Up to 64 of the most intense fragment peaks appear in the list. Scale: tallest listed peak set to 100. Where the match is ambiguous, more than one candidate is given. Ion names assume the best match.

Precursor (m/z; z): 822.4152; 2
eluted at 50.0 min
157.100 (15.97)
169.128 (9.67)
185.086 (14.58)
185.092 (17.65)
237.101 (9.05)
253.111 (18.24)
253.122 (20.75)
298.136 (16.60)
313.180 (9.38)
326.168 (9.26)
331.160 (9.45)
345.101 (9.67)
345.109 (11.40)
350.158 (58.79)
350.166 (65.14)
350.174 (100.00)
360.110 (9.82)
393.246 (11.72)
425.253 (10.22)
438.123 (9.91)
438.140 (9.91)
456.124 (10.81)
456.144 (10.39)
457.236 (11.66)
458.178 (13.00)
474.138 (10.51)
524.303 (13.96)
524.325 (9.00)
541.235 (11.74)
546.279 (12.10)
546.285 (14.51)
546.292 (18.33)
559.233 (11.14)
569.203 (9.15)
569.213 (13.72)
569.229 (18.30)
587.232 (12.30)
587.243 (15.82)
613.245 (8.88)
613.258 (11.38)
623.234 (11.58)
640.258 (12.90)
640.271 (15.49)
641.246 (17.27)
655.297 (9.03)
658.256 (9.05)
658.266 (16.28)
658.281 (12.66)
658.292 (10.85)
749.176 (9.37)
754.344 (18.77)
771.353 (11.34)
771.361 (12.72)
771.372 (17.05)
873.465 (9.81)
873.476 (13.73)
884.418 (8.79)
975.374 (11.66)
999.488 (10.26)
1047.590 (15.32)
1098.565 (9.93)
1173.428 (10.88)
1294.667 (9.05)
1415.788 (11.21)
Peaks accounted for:
350.174,y3+
253.122,y2+
546.292,y5+
641.246,b6-NH3+
658.266,b6+
873.476,y8+
569.213,b5-H2O+
640.258,b6-H2O+
587.232,b5+
771.353,b7+
474.138,b4+
456.144,b4-H2O+
360.110,b3+
1294.667,b12+
Peptide call: EDDNIAIIDVPVPSF
Match probability: 0.99
Mods: none | Theoretical neutral mass: 1642.8090 Da | Share of listed intensity explained: 28% | Species: Homo sapiens | Precursor neutral mass: 1642.816 Da | Order not shown by the fragments: E1-D3, I8-V10, P11-V12, S14-F15

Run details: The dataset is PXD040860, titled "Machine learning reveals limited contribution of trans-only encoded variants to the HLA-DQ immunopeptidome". Taxon: Homo sapiens. These are peptides measured without any protease digest. Data were collected on TripleTOF 5600.